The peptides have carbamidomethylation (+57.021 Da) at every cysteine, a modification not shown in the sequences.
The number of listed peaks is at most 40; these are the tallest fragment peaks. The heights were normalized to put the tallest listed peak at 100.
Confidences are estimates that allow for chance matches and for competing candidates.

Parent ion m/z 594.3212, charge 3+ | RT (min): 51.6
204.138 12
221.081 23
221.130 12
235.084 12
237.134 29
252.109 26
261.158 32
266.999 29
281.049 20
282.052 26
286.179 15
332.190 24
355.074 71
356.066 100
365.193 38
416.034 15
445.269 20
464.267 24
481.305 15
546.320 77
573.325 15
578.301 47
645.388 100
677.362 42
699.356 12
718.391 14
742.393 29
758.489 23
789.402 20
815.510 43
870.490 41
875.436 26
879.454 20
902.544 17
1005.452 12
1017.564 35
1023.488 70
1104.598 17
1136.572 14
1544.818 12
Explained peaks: 204.138 y(2); 261.158 y(3); 332.190 y(4); 445.269 y(5); 546.320 y(6); 645.388 y(7); 758.489 y(8); 815.510 y(9); 902.544 y(10); 1017.564 y(11); 1104.598 y(12); 252.109 b(2); 365.193 b(3); 464.267 b(4); 578.301 b(5); 677.362 b(6); 1023.488 b(10); 1136.572 b(11); 789.402 b(16)(2+); 235.084 b(2)-17; 286.179 TIA internal
Putative IDs:
- NHIVNVSDSGLVTIAGGK (confidence 99%)
Mods: none | Error: -3.4 ppm | Intensity explained: 58% | Cleavages seen: 15 of 17 | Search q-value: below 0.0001 | Neutral mass: 1779.942 Da | Order not shown by the fragments: N1-H2, G17-K18

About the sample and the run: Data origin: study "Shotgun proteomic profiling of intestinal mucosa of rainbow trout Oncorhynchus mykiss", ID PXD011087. organism=Oncorhynchus mykiss. Conditions of this sample: material: posterior intestinal mucosa; treatment: Yersinia ruckeri biotype 1 (CSF007-82) bath exposure; time: 3 days post exposure; extract: FASP tryptic digest. Digested with trypsin. What were the spectra measured on? TripleTOF 5600.